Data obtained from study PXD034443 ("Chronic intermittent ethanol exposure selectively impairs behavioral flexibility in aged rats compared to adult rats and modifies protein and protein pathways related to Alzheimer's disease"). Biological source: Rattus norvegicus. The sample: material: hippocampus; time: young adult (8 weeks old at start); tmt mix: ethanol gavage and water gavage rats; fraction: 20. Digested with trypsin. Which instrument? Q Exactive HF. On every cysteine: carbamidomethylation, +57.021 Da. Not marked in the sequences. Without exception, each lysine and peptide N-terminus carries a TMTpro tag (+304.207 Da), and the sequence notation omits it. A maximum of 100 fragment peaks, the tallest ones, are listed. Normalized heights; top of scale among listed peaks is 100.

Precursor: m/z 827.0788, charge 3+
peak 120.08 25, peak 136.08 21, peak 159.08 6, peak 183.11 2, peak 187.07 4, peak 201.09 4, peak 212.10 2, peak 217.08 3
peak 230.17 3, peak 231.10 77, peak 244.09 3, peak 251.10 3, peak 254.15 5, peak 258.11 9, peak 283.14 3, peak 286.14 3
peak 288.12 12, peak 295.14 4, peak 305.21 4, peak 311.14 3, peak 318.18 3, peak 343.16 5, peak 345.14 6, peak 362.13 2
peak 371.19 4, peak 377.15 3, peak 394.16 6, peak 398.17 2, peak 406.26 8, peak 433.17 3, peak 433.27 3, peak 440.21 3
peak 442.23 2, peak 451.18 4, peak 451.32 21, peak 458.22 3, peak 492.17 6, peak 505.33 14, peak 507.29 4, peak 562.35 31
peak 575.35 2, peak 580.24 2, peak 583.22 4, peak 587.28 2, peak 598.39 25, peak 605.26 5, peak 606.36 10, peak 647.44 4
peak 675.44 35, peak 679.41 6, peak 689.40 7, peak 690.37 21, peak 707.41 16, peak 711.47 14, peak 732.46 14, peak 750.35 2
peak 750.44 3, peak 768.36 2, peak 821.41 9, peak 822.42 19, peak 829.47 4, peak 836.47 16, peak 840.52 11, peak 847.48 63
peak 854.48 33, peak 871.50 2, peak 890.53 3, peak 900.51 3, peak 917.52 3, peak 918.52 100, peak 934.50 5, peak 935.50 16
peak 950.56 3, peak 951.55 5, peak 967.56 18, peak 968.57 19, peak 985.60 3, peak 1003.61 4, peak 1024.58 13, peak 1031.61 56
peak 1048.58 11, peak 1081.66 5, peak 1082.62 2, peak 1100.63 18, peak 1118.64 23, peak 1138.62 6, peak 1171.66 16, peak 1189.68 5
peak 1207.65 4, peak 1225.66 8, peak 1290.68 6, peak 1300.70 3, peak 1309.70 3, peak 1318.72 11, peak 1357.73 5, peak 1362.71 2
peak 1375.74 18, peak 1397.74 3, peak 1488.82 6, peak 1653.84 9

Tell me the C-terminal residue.
Aspartate, written D.

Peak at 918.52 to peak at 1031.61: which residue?
The gap comes to 113.09. The residue that fits is leucine or isoleucine (L/I), residue mass 113.08.

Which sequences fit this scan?
TVGLGDAISAEGLFYSEAYPD
Conf.: near certain, 99%

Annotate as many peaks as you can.
  231.10 y2
  394.16 y3
  406.26 b1
  505.33 b2
  562.35 b3
  675.44 b4
  732.46 b5
  847.48 b6
  918.52 b7
  1031.61 b8
  1118.64 b9
  1189.68 b10
  1318.72 b11
  1375.74 b12
  1488.82 b13
  829.47 b6-H2O
  900.51 b7-H2O
  1100.63 b9-H2O
  1171.66 b10-H2O
  1300.70 b11-H2O
  1357.73 b12-H2O
  647.44 a4
  890.53 a7
  1003.61 a8
  159.08 internal SA
  187.07 internal DA
  201.09 internal AE
  217.08 internal SE
  244.09 internal GDA
  251.10 internal YS
  258.11 internal AEG
  283.14 internal FY-CO
  286.14 internal LGD
  288.12 internal SAE
  311.14 internal FY
  318.18 internal GLF
  343.16 internal GLGD
  345.14 internal SAEG
  371.19 internal AEGL
  398.17 internal FYS
  451.18 internal YSEA
  120.08 imm F
  136.08 imm Y
  305.21 tag ion